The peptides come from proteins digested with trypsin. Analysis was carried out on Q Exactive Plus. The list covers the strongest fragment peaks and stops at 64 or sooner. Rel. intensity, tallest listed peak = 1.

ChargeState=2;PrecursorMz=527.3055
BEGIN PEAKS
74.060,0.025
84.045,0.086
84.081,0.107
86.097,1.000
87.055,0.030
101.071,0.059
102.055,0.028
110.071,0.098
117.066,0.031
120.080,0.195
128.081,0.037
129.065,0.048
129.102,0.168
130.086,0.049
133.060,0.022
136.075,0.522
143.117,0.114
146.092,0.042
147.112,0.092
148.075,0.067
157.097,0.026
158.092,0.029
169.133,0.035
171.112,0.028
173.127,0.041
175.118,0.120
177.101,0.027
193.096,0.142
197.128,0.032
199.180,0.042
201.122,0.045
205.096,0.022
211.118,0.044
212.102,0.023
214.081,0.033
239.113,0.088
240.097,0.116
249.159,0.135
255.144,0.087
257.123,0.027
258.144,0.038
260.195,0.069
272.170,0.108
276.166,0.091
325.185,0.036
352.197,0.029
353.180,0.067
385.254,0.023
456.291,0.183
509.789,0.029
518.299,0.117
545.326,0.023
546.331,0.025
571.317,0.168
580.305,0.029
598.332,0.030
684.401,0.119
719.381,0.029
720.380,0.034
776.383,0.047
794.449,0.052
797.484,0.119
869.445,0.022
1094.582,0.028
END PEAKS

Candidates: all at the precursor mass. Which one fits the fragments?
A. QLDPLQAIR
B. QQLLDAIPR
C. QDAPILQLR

Answer B: QQLLDAIPR. Ion types: b and y; matched: 1 for A, 8 for B and 1 for C.

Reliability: confident
Marked peaks:
| m/z | ion |
|---|---|
| 84.045 | immonium Q-NH3 |
| 86.097 | immonium L/I |
| 101.071 | a1+ |
| 158.092 | y1-NH3+ |
| 175.118 | y1+ |
| 239.113 | b2-H2O+ |
| 240.097 | b2-NH3+ |
| 255.144 | y2-NH3+ |
| 257.123 | b2+ |
| 272.170 | y2+ |
| 352.197 | b3-H2O+ |
| 353.180 | b3-NH3+ |
| 385.254 | y3+ |
| 456.291 | y4+ |
| 518.299 | precursor-H2O++ |
| 571.317 | y5+ |
| 580.305 | b5-H2O+ |
| 684.401 | y6+ |
| 797.484 | y7+ |